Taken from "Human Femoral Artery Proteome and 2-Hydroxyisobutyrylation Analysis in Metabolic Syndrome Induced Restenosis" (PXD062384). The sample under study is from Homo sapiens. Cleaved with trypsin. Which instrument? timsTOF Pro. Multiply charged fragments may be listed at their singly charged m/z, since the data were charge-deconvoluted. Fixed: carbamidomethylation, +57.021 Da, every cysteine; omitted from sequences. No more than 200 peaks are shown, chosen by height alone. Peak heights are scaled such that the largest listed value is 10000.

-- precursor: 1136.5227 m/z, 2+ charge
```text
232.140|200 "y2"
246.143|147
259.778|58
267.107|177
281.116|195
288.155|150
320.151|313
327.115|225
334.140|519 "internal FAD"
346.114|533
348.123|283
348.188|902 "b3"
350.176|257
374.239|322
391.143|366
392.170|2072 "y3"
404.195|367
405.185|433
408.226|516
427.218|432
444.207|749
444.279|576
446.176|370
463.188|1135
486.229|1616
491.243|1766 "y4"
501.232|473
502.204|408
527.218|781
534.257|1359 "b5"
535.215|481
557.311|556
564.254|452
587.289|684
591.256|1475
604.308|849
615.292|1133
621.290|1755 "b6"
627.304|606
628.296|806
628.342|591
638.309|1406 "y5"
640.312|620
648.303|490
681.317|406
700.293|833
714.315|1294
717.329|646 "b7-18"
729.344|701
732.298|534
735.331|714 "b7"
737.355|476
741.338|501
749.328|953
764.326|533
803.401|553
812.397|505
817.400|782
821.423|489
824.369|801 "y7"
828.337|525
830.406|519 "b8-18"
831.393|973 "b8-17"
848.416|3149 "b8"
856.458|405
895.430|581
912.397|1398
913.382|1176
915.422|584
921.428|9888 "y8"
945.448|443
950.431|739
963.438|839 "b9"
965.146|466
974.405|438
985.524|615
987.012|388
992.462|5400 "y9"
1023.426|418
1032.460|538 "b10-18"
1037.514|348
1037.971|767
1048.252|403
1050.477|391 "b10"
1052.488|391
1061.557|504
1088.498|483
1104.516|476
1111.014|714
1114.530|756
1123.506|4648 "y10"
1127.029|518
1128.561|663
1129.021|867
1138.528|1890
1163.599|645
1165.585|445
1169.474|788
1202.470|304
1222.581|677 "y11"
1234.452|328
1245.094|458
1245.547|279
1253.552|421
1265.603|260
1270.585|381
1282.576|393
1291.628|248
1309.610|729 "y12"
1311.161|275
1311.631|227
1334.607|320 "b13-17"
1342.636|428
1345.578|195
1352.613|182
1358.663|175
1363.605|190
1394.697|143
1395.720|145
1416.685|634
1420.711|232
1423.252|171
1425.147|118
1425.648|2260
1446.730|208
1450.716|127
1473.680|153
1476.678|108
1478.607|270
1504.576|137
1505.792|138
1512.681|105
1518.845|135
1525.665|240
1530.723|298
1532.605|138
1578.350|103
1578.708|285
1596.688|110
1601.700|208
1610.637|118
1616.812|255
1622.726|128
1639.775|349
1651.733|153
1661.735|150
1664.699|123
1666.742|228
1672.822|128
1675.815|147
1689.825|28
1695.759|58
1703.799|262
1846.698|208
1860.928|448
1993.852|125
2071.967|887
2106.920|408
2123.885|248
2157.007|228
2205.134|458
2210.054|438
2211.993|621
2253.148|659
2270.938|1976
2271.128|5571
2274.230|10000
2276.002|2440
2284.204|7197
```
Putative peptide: TVFADSNIDSVMAPDAFVCGR
Chance of being right: 0.99
Formula: C97H150N26O33S2
Error: +0.4 ppm
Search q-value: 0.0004
Source protein: Coagulation factor XI (F11, P03951)
Protein positions: 208-228
Protein's organism: Homo sapiens
Precursor neutral mass: 2271.031 Da
Specificity: one end was not made by the enzyme
Order not shown by the fragments: T1-F3, A4-D5, D15-A16, G20-R21